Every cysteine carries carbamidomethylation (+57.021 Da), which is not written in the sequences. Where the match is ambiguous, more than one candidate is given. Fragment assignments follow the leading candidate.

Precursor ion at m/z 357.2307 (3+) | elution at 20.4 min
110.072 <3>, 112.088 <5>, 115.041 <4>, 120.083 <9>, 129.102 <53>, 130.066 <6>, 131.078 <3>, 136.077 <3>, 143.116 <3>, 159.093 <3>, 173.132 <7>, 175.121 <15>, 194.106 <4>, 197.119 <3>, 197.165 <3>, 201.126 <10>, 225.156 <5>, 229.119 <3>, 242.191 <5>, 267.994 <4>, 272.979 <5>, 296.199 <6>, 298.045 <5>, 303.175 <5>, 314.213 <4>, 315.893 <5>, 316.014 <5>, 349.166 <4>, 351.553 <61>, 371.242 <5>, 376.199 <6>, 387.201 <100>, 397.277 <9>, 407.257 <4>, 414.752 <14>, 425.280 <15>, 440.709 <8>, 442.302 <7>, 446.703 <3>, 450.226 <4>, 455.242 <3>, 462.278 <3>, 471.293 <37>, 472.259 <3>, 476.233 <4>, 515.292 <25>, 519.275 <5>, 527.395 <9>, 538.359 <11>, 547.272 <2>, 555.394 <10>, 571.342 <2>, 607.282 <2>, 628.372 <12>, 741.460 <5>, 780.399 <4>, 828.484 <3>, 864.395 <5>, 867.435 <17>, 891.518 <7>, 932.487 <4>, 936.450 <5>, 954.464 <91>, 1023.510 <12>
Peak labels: 175.12 is y_1 +R, 387.20 is y_3 +PD, 194.11 is y_3^2, 515.29 is y_4 +K, 628.37 is y_5 +I, 741.46 is y_6 +L, 371.24 is y_6^2, 828.48 is y_7 +S, 414.75 is y_7^2, 471.29 is y_8^2 +L, 442.30 is b_4, 555.39 is b_5 +I, 225.16 is b_2-NH3, 425.28 is b_4-NH3, 538.36 is b_5-NH3, 527.40 is a_5, 351.55 is parent-NH3^3, 112.09 is immonium R-NH3
First choice: KLSLIKPDR (0.99)
Mods: none | Chemical formula: C48H88N14O13 | Mass error: +4.4 ppm | Backbone bonds with an ion: 7 of 8 | Protein match: Protein SIEVE ELEMENT OCCLUSION B (E6C27_scaffold501G001880, A0A5A7V141) | Protein positions: 8-16

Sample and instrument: The biological source of the sample is Cucumis melo var. momordica. The study characterises the proteome of extracellular vesicles isolated from melon phloem sap and asks how it changes in response to aphid infestation. Vesicle samples from aphid-infested and non-infested plants were analysed; each run holds two pooled samples, with two runs per condition. Phloem sap EVs purified, processed by automated SP3 on carboxylate magnetic beads, trypsin digested; nanoLC C18 60 min gradient on TripleTOF 6600plus, data-dependent acquisition. Conditions of this sample: material: phloem sap extracellular vesicles. Digestion of the proteins employed trypsin. The mass spectrometer was TripleTOF 5600.